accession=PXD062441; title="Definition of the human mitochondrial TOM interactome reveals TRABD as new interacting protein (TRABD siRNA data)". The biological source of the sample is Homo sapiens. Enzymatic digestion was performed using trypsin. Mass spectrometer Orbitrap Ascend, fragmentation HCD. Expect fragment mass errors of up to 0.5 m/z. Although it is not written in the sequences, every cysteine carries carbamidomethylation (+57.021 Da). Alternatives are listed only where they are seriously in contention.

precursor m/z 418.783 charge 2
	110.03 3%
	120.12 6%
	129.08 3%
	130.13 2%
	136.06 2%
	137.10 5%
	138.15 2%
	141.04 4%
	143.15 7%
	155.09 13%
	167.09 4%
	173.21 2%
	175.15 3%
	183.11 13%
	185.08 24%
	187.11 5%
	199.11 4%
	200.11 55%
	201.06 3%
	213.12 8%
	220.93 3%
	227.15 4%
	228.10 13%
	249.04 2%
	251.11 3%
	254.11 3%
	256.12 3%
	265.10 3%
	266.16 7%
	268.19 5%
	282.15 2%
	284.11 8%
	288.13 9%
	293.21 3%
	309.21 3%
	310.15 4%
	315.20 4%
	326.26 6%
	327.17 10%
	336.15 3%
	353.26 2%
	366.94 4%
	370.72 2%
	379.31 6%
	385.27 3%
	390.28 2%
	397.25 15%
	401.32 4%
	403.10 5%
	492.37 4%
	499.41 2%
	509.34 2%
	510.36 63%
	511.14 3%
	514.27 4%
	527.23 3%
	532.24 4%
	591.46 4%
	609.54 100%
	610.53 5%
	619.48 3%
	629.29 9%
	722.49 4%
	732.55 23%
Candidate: NLVLLVR[Label:13C(6)15N(4)] (almost certain)
Elemental formula: C32[13C]6H71N7[15N]4O9
Calculated mass: 835.5519 Da
Share of listed intensity explained: 58%
Cleavages seen: 6 of 6
Source protein: Large ribosomal subunit protein mL46 (MRPL46, Q9H2W6)
Species: Homo sapiens
Measured neutral mass: 835.551 Da
Order taken from the database: none
Annotation: 167.09 [y(1)-H2O]; 185.08 [y(1)]; 200.11 [a(2)]; 228.10 [b(2)]; 266.16 [y(2)-H2O]; 284.11 [y(2)]; 309.21 [b(3)-H2O]; 310.15 [b(3)-NH3]; 327.17 [b(3)]; 397.25 [y(3)]; 510.36 [y(4)]; 609.54 [y(5)]; 610.53 [y(5) isotope]; 722.49 [y(6)]